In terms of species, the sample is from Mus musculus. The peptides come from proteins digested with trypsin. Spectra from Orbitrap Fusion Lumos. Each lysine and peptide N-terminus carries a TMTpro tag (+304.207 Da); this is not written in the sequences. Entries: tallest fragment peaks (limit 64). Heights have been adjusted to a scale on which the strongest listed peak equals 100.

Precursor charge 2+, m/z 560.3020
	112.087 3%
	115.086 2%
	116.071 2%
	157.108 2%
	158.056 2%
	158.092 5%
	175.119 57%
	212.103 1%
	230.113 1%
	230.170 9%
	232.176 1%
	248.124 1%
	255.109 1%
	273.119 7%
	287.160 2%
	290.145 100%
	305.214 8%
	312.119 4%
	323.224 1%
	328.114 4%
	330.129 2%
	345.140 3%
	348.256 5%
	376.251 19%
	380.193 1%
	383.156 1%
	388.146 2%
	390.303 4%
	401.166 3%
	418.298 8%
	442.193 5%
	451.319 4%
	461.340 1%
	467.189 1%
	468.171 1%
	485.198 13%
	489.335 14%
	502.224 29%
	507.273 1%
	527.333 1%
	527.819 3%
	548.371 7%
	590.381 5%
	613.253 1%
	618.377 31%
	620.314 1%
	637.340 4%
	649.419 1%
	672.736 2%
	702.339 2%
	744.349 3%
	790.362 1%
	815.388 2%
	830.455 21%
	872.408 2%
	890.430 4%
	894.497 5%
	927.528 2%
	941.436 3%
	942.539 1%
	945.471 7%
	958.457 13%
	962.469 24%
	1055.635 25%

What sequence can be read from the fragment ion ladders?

The precursor is at m/z 560.3020, its charge is 2+, and its neutral mass is 1118.589 Da.

Reading from the C-terminal end, the y series starts at water plus a proton (19.018):
y1 175.119: +156.101 = R
y2 290.145: +115.026 = D
y4 502.224: +212.079 = a gap that may be D + P (this step gives no order)
y6 744.349: +242.125 = a gap that may be E + L/I (this step gives no order)
From the final y ion to the full peptide (MH+): 375.25 = A with the terminal +304.21

b ions in order from the N-terminus, measured from a proton (1.007):
b1 376.251: +375.244 = A with the terminal +304.21
b2 489.335: +113.084 = L/I
b3 618.377: +129.042 = E
b5 830.455: +212.078 = a gap that may be D + P (this step gives no order)
From the final b ion to the full peptide (MH+, water subtracted): 271.13 = a gap that may be D + R (this step gives no order)

Putting the steps together: ALE{212.078}DR. This is not a full sequence. Each L may be isoleucine.

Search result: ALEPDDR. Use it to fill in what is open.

The gap of 212.078 is PD, calculated 212.080.
Total: 1118.589 Da calculated, 1118.589 Da from the precursor.

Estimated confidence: 0.95
Interpreted peaks: {"112.087": "immonium R-NH3", "157.108": "y1-H2O", "158.092": "y1-NH3", "175.119": "y1", "273.119": "y2-NH3", "290.145": "y2", "305.214": "intact tag", "328.114": "PDD internal", "348.256": "a1", "376.251": "b1", "388.146": "y3-NH3", "461.340": "a2", "485.198": "y4-NH3", "489.335": "b2", "502.224": "y4", "590.381": "a3", "613.253": "y5-H2O", "618.377": "b3", "744.349": "y6", "830.455": "b5"}